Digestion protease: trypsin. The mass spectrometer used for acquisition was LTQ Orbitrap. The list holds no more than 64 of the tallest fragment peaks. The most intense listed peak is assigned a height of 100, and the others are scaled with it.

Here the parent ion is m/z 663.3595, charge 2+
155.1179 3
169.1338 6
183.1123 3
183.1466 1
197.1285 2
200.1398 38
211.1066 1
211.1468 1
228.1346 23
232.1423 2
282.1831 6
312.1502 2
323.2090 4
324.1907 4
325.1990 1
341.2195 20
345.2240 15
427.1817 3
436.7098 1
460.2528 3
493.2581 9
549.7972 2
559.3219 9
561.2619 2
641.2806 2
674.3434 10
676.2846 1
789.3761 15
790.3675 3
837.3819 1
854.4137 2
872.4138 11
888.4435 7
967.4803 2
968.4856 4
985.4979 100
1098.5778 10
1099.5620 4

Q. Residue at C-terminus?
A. Leucine or isoleucine, written L/I.

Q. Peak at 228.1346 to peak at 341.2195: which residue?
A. The residue mass of leucine or isoleucine (L/I) is 113.0841, which matches the gap of 113.0849.

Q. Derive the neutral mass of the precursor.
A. Computed: 1324.704 Da. Method: (m/z − 1.00728) × 2.

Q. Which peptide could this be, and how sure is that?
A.
* NLLPVDDVDGRL - 99%

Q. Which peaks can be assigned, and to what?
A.
169.1338	int. PV-CO
197.1285	int. PV
200.1398	a2+
211.1066	b2-NH3+
211.1468	int. LP
228.1346	b2+
323.2090	b3-H2O+
324.1907	b3-NH3+
341.2195	b3+
345.2240	y3+
427.1817	int. PVDD
460.2528	y4+
493.2581	y9++
549.7972	y10++
559.3219	y5+
641.2806	int. PVDDVD
674.3434	y6+
789.3761	y7+
888.4435	y8+
967.4803	y9-H2O+
985.4979	y9+
1098.5778	y10+

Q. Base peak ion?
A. That's y9+ at m/z 985.4979, in other words the last 9 residues (PVDDVDGRL), charge 1+.

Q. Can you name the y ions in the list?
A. y3, y4, y5, y6, y7, y8, y9 and y10.

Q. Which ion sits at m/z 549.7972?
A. The identity of the m/z 549.7972 peak is y10++: the last 10 residues (LPVDDVDGRL), charge 2+.